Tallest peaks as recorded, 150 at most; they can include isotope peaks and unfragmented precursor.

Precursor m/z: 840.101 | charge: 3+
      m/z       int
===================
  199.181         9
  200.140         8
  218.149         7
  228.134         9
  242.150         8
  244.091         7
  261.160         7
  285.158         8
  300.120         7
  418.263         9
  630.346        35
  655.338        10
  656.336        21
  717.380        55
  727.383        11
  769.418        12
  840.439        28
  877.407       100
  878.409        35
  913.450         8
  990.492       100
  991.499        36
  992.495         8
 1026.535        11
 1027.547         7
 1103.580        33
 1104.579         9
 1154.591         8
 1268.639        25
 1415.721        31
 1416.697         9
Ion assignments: {"218.15": "y2", "418.26": "y4", "630.35": "y6", "717.38": "y7", "877.41": "y8", "990.49": "y9", "1103.58": "y10", "913.45": "b8", "1026.54": "b9", "1154.59": "b10", "1268.64": "b12", "1415.72": "b13", "200.14": "y2-H2O", "242.15": "int LQ", "244.09": "int EN", "261.16": "int FI", "300.12": "int SPD", "878.41": "y8 isotope", "991.50": "y9 isotope", "992.50": "y9 2nd isotope", "1027.55": "b9 isotope", "1104.58": "y10 isotope"}
Interpretation: LKGIEENELQGGFIIC(+57.02)SPDSLAK
Probability: 0.99
Other candidates: none in contention
Formula: C110H180N28O37S | Calculated monoisotopic mass: 2517.2785 Da | Matched intensity: 83% | Bonds covered: 11 of 22 | Source protein: Tr-type G domain-containing protein (erfa-3, O45622) | Species: Caenorhabditis elegans

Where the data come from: Sample source (organism): Caenorhabditis elegans. Sample details: material: whole animals, neuronal proteins labelled by TurboID; genotype: pkc-1(nj3) loss of function; pan-neuronal TurboID; time: young adult; extract: streptavidin-enriched proteins, total peptides. The protein sample was treated with trypsin for digestion. The mass spectrometer used was Q Exactive HF, with HCD as the fragmentation method.